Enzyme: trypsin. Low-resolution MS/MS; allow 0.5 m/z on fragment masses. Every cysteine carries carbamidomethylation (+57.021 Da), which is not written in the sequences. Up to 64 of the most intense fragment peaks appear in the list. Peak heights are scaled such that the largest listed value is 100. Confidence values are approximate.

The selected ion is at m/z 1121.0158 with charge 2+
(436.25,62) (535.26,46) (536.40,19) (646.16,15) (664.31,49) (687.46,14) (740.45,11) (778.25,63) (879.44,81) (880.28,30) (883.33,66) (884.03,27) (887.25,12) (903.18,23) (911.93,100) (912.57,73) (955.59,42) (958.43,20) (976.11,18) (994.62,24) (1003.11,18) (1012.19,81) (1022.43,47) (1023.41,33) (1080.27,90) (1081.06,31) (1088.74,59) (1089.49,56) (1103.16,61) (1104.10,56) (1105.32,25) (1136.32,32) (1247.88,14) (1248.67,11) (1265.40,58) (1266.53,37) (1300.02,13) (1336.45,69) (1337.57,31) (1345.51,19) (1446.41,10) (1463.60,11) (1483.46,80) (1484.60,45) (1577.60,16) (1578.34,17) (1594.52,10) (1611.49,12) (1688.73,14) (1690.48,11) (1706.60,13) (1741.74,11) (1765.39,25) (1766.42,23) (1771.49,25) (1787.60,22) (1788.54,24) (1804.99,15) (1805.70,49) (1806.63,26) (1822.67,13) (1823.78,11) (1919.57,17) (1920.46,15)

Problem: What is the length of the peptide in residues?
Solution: 20 amino acid residues.

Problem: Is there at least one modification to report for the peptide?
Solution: Yes, it carries oxidation on M2 and methylation on E13.

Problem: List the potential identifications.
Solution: AM[+15.9949]LSGPGQFAENE[+14.0157]TNEVNFR (confidence 0.90)

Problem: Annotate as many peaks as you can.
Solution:
y3: 436.25
y4: 535.26
y4 M+1: 536.40
y5-H2O: 646.16
y5: 664.31
b8-H2O: 740.45
y6: 778.25
y7: 879.44
y7 M+1: 880.28
y15(2+): 883.33
b9-H2O: 887.25
y16(2+): 911.93
y17(2+): 955.59
b10-H2O: 958.43
y18-H2O(2+): 1003.11
y18(2+): 1012.19
y8: 1022.43
y8 M+1: 1023.41
y9: 1136.32
y10: 1265.40
y10 M+1: 1266.53
y11: 1336.45
y11 M+1: 1337.57
b13-NH3: 1345.51
b14-NH3: 1446.41
b14: 1463.60
y12: 1483.46
y12 M+1: 1484.60
b15: 1577.60
y13: 1611.49
b16-H2O: 1688.73
b16: 1706.60
b17-H2O: 1787.60
b17-H2O M+1: 1788.54
b17: 1805.70
b17 M+1: 1806.63
y16: 1822.67
y16 M+1: 1823.78
b18: 1919.57
b18 M+1: 1920.46

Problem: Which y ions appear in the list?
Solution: y3, y4, y5, y6, y7, y8, y9, y10, y11, y12, y13, y15, y16, y17 and y18.

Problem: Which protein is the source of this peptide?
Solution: Elongin-C (ELOC, Q15369), residues 44 to 63.